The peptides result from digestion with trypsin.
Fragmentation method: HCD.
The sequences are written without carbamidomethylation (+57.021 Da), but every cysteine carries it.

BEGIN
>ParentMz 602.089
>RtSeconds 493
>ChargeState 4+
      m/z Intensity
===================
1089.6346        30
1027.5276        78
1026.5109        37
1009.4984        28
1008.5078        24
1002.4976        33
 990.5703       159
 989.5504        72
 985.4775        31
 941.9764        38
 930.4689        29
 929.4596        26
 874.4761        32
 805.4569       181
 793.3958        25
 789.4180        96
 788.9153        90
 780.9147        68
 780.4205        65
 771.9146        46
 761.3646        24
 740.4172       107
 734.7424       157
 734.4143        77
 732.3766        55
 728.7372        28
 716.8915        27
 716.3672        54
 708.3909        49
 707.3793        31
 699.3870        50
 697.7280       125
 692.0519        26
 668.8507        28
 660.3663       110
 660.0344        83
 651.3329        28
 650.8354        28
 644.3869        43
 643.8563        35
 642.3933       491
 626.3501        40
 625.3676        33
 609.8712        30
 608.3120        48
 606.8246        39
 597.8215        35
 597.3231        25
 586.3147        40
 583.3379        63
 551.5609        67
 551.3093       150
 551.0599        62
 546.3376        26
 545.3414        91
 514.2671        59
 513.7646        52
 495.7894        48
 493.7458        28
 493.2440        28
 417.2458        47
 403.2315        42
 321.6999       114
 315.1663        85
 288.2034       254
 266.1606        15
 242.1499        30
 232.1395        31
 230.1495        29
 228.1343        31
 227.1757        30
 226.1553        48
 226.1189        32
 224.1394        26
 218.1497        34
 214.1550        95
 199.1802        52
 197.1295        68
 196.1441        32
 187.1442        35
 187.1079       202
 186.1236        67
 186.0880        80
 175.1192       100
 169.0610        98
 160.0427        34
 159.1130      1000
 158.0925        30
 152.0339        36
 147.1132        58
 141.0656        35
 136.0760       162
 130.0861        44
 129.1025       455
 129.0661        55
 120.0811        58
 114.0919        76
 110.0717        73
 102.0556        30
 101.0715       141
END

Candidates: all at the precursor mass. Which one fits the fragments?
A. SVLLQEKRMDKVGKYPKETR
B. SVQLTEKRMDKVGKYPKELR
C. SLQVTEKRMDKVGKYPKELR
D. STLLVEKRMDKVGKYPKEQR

B: SVQLTEKRMDKVGKYPKELR.

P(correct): 99%
Peak identities:
  101.07 immonium Q
  102.06 immonium E
  136.08 immonium Y
  158.09 y1-NH3
  159.11 a2
  175.12 y1
  186.12 internal GK
  187.11 b2
  214.16 internal QL-CO
  226.16 internal PK
  228.13 internal VQ
  242.15 internal QL
  288.20 y2
  315.17 b3
  321.70 y5(2+)
  403.23 y6(2+)
  417.25 y3
  495.79 y8(2+)
  545.34 y4
  583.34 y14(3+)
  625.37 y5-NH3
  626.35 y15(3+)
  642.39 y5
  660.03 y16(3+)
  660.37 y16(3+) 13C
  697.73 y17(3+)
  699.39 b12-H2O(2+)
  708.39 b12(2+)
  740.42 y18(3+)
  805.46 y6
  989.55 y16(2+)
  990.57 y8
  1089.63 y9